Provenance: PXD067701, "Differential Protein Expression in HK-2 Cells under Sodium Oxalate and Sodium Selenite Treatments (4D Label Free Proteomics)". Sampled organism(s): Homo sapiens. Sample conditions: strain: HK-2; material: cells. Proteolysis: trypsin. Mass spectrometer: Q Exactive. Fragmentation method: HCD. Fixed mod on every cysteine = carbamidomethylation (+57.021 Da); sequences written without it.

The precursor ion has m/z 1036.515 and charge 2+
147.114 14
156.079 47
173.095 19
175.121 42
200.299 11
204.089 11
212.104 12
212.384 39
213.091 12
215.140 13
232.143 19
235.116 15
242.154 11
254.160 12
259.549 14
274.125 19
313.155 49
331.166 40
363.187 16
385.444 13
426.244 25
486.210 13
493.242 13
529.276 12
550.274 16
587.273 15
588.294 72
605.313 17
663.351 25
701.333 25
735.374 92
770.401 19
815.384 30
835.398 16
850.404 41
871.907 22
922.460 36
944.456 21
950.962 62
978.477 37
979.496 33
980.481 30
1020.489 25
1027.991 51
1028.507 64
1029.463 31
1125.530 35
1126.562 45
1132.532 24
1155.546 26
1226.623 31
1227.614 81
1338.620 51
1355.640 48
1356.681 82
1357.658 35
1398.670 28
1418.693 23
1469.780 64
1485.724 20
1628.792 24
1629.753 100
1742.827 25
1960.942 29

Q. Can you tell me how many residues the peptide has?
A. 18 residues in total.

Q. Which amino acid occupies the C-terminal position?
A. R, arginine.

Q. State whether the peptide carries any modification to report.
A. No reportable modification.

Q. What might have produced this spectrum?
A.
1. TAGTICLETFKDFPQMGR, probability 0.99

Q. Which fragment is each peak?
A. [(173.095, "b2"), (175.121, "y1"), (212.104, "b3-H2O"), (232.143, "y2"), (313.155, "b4-H2O"), (331.166, "b4"), (363.187, "y3"), (426.244, "b5-H2O"), (588.294, "y5"), (735.374, "y6"), (850.404, "y7"), (978.477, "y8"), (1027.991, "parent-NH3(2+)"), (1125.530, "y9"), (1226.623, "y10"), (1338.620, "y11-NH3"), (1355.640, "y11"), (1628.792, "y13")]

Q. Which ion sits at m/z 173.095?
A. The peak at m/z 173.095 is the ion b2, which here means the first 2 residues (TA), charge 1+.

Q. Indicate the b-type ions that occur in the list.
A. b2 and b4.